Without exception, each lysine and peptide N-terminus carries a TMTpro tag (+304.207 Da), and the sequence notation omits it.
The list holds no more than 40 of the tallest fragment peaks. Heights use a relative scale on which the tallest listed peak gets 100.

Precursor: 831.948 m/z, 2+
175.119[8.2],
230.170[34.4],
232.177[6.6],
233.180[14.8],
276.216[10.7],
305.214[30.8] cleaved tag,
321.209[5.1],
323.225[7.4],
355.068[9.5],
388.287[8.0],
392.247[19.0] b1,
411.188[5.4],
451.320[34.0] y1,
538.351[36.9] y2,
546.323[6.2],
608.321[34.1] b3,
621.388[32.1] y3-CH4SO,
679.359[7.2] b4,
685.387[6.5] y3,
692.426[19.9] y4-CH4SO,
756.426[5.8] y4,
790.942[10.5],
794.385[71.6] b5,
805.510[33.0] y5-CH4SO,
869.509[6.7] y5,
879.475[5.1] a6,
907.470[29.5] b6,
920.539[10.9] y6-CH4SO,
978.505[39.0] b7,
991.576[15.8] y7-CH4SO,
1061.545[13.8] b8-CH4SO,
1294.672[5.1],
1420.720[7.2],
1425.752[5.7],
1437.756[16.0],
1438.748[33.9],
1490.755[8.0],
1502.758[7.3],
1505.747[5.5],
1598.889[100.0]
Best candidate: STDADLAM[Oxidation]SK [99%]
Theoretical neutral mass: 1661.8791 Da
Bonds covered: 8 of 9
Protein match: Bridging integrator 3 (Bin3, Q9JI08)
Protein positions: 48-57
Protein's organism: Mus musculus
Residues the ladder does not order: T2-D3

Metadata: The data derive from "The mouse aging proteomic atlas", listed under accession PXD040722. The sample comes from Mus musculus. Sample details: strain: C57BL/6J; genotype: wild type; mixed in run: ages 6, 15, 24 and 30 months. Cleavage enzyme: trypsin. The mass spectrometer was Orbitrap Fusion Lumos.